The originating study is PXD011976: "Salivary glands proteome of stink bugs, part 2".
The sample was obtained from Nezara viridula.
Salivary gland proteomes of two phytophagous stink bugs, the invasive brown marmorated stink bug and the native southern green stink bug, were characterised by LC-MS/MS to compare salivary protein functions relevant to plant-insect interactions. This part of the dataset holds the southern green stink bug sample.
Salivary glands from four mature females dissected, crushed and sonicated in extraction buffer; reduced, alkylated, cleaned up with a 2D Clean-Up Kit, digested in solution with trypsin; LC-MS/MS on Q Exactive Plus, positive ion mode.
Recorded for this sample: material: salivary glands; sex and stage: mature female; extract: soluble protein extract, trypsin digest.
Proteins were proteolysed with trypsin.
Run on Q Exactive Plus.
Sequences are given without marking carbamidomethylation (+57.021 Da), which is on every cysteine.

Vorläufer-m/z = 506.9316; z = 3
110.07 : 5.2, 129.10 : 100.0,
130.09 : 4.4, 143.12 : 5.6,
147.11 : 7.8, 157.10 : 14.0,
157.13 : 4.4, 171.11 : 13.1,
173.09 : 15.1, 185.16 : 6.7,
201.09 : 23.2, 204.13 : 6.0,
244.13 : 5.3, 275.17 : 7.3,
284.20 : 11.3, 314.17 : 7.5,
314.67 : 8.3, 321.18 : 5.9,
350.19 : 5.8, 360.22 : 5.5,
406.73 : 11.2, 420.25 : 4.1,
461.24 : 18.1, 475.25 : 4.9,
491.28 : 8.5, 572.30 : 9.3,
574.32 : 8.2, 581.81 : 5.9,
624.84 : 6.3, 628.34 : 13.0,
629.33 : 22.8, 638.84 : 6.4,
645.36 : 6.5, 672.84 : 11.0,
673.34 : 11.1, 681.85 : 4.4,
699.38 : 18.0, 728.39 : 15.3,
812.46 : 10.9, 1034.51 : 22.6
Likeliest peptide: GVEAKPYEALGEAGK
Posterior probability: 0.99
Could also be: nothing close
Modified residues: none
Molecular formula: C67H107N17O23
Mass error: +0.3 ppm
Intensity explained: 61%
Bonds covered: 9 of 14
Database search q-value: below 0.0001
Protein match: GOLD domain-containing protein (NEZAVI_LOCUS4080, A0A9P0EE29)
Position in protein: 115-129
Species: Nezara viridula
Marked peaks: a2 = 129.10, y1-NH3 = 130.09, internal LG-CO = 143.12, y1 = 147.11, b2 = 157.10, internal LG = 171.11, internal EA-CO = 173.09, internal EA = 201.09, y2 = 204.13, y3 = 275.17, internal EAL = 314.17, y5 = 461.24, y6 = 574.32, y11++ = 581.81, y7 = 645.36, y13-H2O++ = 672.84, y13-NH3++ = 673.34, y13++ = 681.85, y10 = 1034.51